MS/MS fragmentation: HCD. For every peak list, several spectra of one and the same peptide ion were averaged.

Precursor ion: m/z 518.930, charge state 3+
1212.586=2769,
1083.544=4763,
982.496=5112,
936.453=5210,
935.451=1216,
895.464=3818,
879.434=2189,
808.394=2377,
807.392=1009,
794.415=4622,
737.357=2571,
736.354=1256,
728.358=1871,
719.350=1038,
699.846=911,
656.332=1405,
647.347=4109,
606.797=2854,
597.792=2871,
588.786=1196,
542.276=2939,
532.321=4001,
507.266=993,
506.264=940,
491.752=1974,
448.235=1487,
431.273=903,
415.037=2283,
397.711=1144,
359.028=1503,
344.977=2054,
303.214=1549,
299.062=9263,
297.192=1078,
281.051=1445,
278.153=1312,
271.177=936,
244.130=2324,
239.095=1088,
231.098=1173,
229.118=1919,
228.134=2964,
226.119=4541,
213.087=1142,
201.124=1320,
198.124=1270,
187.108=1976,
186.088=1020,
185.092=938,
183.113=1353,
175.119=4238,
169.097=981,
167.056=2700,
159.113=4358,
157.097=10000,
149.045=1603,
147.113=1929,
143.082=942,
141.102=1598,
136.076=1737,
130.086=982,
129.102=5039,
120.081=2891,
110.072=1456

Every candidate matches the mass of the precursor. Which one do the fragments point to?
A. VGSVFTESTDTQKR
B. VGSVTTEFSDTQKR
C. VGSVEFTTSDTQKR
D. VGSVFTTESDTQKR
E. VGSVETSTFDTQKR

Answer: E
Ion types: b and y; matched: 13 for A, 12 for B, 15 for C, 12 for D and 20 for E.

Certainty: 0.99
Ion assignments: y1 at 175.119, y2 at 303.214, y3 at 431.273, y4 at 532.321, y5 at 647.347, y6 at 794.415, y6^2 at 397.711, y7 at 895.464, y7^2 at 448.235, y8 at 982.496, y8^2 at 491.752, y9 at 1083.544, y9^2 at 542.276, y10 at 1212.586, y10^2 at 606.797, y11^2 at 656.332, y12^2 at 699.846, y13^2 at 728.358, b2 at 157.097, b3 at 244.130, y10-H2O^2 at 597.792, y13-H2O^2 at 719.350, b3-H2O at 226.119, a2 at 129.102, SV-CO internal at 159.113, SV-H2O internal at 169.097, SV internal at 187.108, VE-CO internal at 201.124, ET-H2O internal at 213.087, VE internal at 229.118, ET internal at 231.098, immonium F at 120.081